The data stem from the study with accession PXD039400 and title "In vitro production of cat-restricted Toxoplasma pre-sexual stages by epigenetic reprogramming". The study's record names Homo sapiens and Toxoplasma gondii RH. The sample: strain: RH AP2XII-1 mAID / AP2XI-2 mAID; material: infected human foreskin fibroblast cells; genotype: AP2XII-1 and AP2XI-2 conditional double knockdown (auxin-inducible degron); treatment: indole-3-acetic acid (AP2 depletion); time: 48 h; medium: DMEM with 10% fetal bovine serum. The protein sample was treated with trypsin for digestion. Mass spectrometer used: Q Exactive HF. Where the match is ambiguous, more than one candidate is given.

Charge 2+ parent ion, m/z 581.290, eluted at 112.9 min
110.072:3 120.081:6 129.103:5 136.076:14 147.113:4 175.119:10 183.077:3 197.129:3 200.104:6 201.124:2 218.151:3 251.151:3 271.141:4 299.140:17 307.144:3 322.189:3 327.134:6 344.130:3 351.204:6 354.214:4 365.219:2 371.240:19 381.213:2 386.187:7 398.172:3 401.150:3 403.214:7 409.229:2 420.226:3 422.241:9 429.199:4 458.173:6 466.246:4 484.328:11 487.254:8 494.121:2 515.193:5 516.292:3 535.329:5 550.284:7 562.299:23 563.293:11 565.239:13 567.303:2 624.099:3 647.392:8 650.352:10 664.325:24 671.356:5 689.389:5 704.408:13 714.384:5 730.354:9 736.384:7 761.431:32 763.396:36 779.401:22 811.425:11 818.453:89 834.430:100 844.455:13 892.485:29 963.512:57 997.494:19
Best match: C(pyrocam)TVGGGYLPVR (confidence 70%)
Fragment ions:
- y8+, 818.453
- y7+, 761.431
- y3+, 371.240
- imm Y, 136.076
- y6+, 704.408
- y4+, 484.328
- y1+, 175.119
- y5+, 647.392
- b5+, 458.173
- b6+, 515.193
- y3-NH3+, 354.214
- VGGG internal, 271.141
- b4+, 401.150
- b3+, 344.130